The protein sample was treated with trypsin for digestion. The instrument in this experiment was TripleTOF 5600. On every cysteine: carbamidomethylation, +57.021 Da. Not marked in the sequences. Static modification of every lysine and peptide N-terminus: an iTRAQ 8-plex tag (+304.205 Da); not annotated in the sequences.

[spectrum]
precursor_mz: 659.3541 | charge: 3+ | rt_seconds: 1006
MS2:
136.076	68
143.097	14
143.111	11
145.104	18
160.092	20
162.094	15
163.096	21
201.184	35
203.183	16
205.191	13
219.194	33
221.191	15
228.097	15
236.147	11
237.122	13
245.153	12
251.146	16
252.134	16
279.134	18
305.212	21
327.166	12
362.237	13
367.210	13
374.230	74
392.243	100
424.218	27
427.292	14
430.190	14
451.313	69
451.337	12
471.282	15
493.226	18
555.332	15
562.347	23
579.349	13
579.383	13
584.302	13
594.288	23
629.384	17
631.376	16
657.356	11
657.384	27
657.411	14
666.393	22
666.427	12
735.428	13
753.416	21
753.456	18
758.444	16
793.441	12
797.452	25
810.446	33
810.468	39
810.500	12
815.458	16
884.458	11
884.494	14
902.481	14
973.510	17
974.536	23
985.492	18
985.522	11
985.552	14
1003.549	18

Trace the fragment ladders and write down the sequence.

Precursor at m/z 659.3541 and 3+, hence neutral mass 1975.040 Da.

y-ion series, C-terminus onward, starting at 19.018 (water plus a proton):
y1 451.313: +432.295 = K(+304.21)
y2 579.383: +128.070 = Q
y4 753.456: +174.073 = tentatively S + S
y5 810.468: +57.012 = G
How far from the last y ion to MH+? 1165.58 = an unread stretch

Reading the b ions from the N-terminus, with a proton (1.007) as the start:
b1 392.243: +391.236 = S with the terminal +304.21
b? 657.384: +265.141 = an unread stretch
b? 758.444: +101.060 = T
b? 815.458: +57.014 = G
b? 902.481: +87.023 = S

Between the cleavages of b 902.481 and y 810.468, by the precursor mass: 264.11 = tentatively T + Y, order unknown

So far the sequence reads S<265.141>TGS<264.11>G<174.073>QK, with masses in place of the unread parts.

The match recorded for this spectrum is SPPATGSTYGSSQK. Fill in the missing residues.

PPA weighs 265.143, for the gap of 265.141.
TY weighs 264.111, for the gap of 264.11.
SS weighs 174.064, for the gap of 174.073.
Its calculated mass is 1975.047 Da, and the precursor gives 1975.040.

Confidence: 99%
Fragment ions: 451.31 y1; 579.38 y2; 753.46 y4; 810.47 y5; 973.51 y6; 392.24 b1; 657.38 b4; 758.44 b5; 815.46 b6; 902.48 b7; 1003.55 b8; 562.35 y2-NH3; 735.43 y4-H2O; 793.44 y5-NH3; 471.28 b2-H2O; 797.45 b6-H2O; 884.49 b7-H2O; 985.52 b8-H2O; 327.17 int PATG; 424.22 int PPATG; 136.08 Y immonium; 305.21 intact tag